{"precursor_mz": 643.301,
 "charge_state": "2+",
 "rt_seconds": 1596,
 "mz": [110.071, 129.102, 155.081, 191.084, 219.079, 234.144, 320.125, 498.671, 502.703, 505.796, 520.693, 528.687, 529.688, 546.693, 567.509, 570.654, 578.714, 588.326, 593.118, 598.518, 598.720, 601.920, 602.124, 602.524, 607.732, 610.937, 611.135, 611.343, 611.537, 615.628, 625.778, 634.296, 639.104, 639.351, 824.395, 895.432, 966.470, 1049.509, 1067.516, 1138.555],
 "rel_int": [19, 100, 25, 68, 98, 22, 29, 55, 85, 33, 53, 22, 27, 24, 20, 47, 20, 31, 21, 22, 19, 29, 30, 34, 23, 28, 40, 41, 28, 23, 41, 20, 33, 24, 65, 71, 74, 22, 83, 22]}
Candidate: M[+15.9949]ATAASSSSLEKS
Confidence in the match: near certain
Molecular formula: C50H88N14O23S
Monoisotopic mass: 1284.5867 Da
Share of listed intensity explained: 38%
Bonds covered: 6 of 12
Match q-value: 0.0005
Interpreted peaks: 155.081 b_2-CH4SO, 191.084 a_2, 219.079 b_2, 234.144 y_2, 320.125 b_3, 634.296 precursor-H2O^2, 824.395 y_8, 895.432 y_9, 966.470 y_10, 1049.509 y_11-H2O, 1067.516 y_11, 1138.555 y_12

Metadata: Material from Homo sapiens was analysed. Experimental condition: material: tumor tissue; clinical group: clear cell renal cell carcinoma; extract: HLA class II peptides (Tü39 and L243 immunoprecipitation). No enzymatic digestion preceded the measurement of these peptides. Tandem mass spectra were obtained on LTQ Orbitrap by means of HCD fragmentation.